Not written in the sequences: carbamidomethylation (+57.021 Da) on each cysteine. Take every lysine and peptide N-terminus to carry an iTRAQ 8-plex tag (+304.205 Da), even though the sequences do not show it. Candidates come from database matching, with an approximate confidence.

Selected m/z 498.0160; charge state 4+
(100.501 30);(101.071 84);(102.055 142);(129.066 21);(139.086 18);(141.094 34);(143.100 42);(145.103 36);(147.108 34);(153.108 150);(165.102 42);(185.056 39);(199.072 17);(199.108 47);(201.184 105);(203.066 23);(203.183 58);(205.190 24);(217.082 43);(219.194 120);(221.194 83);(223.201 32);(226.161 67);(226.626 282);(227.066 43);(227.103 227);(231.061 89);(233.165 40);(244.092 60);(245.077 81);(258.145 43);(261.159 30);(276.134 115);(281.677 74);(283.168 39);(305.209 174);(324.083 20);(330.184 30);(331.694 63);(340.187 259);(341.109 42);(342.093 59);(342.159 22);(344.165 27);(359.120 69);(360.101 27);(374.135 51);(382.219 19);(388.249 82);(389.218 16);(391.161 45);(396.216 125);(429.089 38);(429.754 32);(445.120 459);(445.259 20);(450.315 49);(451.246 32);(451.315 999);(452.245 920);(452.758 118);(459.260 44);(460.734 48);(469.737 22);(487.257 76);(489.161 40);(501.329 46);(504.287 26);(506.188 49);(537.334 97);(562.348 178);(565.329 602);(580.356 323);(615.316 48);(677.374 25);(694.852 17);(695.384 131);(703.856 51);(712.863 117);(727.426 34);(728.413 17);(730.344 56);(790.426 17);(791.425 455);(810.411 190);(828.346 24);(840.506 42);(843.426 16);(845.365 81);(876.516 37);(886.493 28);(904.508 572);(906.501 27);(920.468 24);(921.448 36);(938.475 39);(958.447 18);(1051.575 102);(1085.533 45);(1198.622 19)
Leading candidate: M[Oxidation]LPELFQDDEK (secure, 99%)
Formula: C74[13C]14H141N19[15N]2O28S
Error: -1.9 ppm
Matched intensity: 72%
Precursor neutral mass: 1988.035 Da
Assignments:
  451.315 y1
  226.161 y1(2+)
  580.356 y2
  695.384 y3
  810.411 y4
  938.475 y5
  469.737 y5(2+)
  1085.533 y6
  1198.622 y7
  712.863 y9(2+)
  452.245 b1
  565.329 b2
  791.425 b4
  904.508 b5
  1051.575 b6
  562.348 y2-H2O
  281.677 y2-H2O(2+)
  677.374 y3-H2O
  920.468 y5-H2O
  921.448 y5-NH3
  460.734 y5-H2O(2+)
  703.856 y9-H2O(2+)
  501.329 b2-CH4SO
  727.426 b4-CH4SO
  840.506 b5-CH4SO
  886.493 b5-H2O
  537.334 a2
  876.516 a5
  199.108 int(PE-CO)
  203.066 int(DD-CO)
  217.082 int(DE-CO)
  227.066 int(DE-H2O)
  227.103 int(PE)
  231.061 int(DD)
  233.165 int(LF-CO)
  244.092 int(QD)
  245.077 int(DE)
  261.159 int(LF)
  276.134 int(FQ)
  340.187 int(LPE)
  342.093 int(DDE-H2O)
  359.120 int(QDD)
  360.101 int(DDE)
  389.218 int(LFQ)
  391.161 int(FQD)
  487.257 int(PELF)
  506.188 int(FQDD)
  615.316 int(PELFQ)
  730.344 int(PELFQD)
  101.071 Imm-Q
  102.055 Imm-E
  305.209 whole tag

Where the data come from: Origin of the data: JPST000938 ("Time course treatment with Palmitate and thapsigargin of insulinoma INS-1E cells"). Source species: Rattus rattus. Recorded for this sample: material: INS-1E insulinoma cells; strain: INS-1E. The proteins were cleaved with trypsin. The fragmentation method was HCD, and the measurements were made on LTQ Orbitrap Velos.